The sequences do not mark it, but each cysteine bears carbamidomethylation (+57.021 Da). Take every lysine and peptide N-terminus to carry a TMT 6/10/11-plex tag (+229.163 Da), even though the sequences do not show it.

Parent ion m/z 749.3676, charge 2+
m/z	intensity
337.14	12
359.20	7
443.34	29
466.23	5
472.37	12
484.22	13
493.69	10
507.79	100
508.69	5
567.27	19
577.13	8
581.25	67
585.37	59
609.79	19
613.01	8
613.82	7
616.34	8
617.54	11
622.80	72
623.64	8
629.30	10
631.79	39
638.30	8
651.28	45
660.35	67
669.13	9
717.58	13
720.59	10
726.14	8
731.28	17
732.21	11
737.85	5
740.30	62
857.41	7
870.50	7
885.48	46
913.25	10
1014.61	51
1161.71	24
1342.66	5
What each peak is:
mz,ion
337.14,y3
484.22,y4
913.25,y7
359.20,b1
472.37,b2
585.37,b3
885.48,b5
443.34,b5 2+
1014.61,b6
507.79,b6 2+
1161.71,b7
581.25,b7 2+
631.79,b8 2+
660.35,b9 2+
466.23,y4-H2O
567.27,b3-H2O
720.59,a4
740.30,parent-H2O 2+
Top hit: ELLYHEFTGC (high)
Modifications: only the fixed ones | Formula: C65[13C]4H101N14[15N]O20S | Theoretical neutral mass: 1496.7173 Da | Precursor error: +2.3 ppm | Source protein: phosphoenolpyruvate carboxykinase (GTP) (PAPYR_1883, A0ABQ8UUK3) | Location: 164-173 | Measured neutral mass: 1496.721 Da | Residues the ladder does not order: Y4-H5

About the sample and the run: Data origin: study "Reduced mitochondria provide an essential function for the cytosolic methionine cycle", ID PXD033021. Sample organism: Paratrimastix pyriformis. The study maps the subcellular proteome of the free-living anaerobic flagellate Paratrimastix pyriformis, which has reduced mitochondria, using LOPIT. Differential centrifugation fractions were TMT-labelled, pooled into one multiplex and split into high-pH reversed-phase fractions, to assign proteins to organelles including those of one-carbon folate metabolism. The sample: material: cells; tmt channels: differential centrifugation subcellular fractions (LOPIT). The protease used was trypsin. The measurements used Orbitrap Fusion as the mass spectrometer and CID for fragmentation. Fragments were measured at unit resolution, so match them within 0.5 m/z.